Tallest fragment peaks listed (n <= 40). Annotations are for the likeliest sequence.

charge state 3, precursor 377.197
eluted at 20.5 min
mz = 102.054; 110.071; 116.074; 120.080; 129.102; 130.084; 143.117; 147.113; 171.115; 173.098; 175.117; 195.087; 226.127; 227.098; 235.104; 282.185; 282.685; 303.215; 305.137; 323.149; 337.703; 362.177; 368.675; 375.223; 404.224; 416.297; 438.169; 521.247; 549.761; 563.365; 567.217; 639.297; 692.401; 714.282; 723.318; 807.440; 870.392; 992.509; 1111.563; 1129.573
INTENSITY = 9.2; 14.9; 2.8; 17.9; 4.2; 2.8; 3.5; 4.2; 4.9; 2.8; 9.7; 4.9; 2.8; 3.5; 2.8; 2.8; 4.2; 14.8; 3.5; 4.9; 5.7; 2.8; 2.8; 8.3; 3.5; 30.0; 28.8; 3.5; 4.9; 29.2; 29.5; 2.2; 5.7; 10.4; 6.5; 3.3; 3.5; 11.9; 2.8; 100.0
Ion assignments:
102.054	Imm-E
110.071	Imm-H
120.080	Imm-F
175.117	y1
195.087	b2
282.185	y4^2
303.215	y2
305.137	b3-18
323.149	b3
337.703	y5-18^2
404.224	y6^2
416.297	y3
438.169	b4
563.365	y4
567.217	b5
692.401	y5
714.282	b6
807.440	y6
992.509	y8
1129.573	precursor
Putative peptide: HGQDEFLKR
Probability correct: 99%
Also possible: none
Modifications: none
Formula: C49H76N16O15
Explained intensity: 82%
Bond coverage: 8 of 8
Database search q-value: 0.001
Source protein: Fructose-bisphosphate aldolase (A0A1Z5LFF1)
Residues: 323-331
Organism: Ornithodoros moubata
Order not fixed by the main ion series: none

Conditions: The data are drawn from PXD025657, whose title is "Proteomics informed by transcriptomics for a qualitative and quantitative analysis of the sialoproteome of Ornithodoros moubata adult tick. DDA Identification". Sampled organism(s): Ornithodoros moubata. Saliva pooled per sample, in-solution trypsin digestion after DTT reduction and iodoacetamide alkylation; nanoLC C18 gradient 7-40% ACN over 45 min; TripleTOF 6600+ in DDA positive mode. Recorded for this sample: material: saliva; time: adult. The peptides come from proteins digested with trypsin. Instrument | TripleTOF 6600.